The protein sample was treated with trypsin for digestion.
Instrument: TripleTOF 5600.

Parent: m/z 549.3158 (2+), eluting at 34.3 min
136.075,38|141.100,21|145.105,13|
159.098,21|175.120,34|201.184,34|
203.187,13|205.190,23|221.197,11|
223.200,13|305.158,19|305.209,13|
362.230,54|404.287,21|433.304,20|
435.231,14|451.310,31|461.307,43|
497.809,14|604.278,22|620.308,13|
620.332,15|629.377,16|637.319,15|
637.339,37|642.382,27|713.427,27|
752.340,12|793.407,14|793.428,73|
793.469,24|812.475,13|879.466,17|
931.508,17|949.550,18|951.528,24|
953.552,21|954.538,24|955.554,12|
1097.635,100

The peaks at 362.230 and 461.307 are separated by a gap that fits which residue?
Difference 99.077, in line with valine (V) (residue mass 99.068).

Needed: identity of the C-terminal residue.
Arginine, symbol R.

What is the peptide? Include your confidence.
(+304.21)-GVPAFFR
Posterior probability: 0.85
Alternatives: another sequence or form (0.15)

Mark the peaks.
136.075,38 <none>|141.100,21 <none>|145.105,13 <none>|
159.098,21 <none>|175.120,34 <y1+>|201.184,34 <none>|
203.187,13 <none>|205.190,23 <none>|221.197,11 <none>|
223.200,13 <none>|305.158,19 <y2-NH3+>|305.209,13 <none>|
362.230,54 <b1+>|404.287,21 <none>|433.304,20 <a2+>|
435.231,14 <none>|451.310,31 <none>|461.307,43 <b2+>|
497.809,14 <none>|604.278,22 <none>|620.308,13 <y5-NH3+>|
620.332,15 <none>|629.377,16 <none>|637.319,15 <none>|
637.339,37 <y5+>|642.382,27 <none>|713.427,27 <none>|
752.340,12 <none>|793.407,14 <none>|793.428,73 <none>|
793.469,24 <none>|812.475,13 <none>|879.466,17 <none>|
931.508,17 <none>|949.550,18 <none>|951.528,24 <none>|
953.552,21 <none>|954.538,24 <none>|955.554,12 <none>|
1097.635,100 <precursor+>

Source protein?
5'-3' exoribonuclease (XRN2, A0ABI7VXA7), residues 2 to 8.

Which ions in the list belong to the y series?
y1 and y5.

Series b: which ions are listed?
b1 and b2.

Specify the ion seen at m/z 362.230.
That peak, m/z 362.230, is b1+: the first residue (G), charge 1+.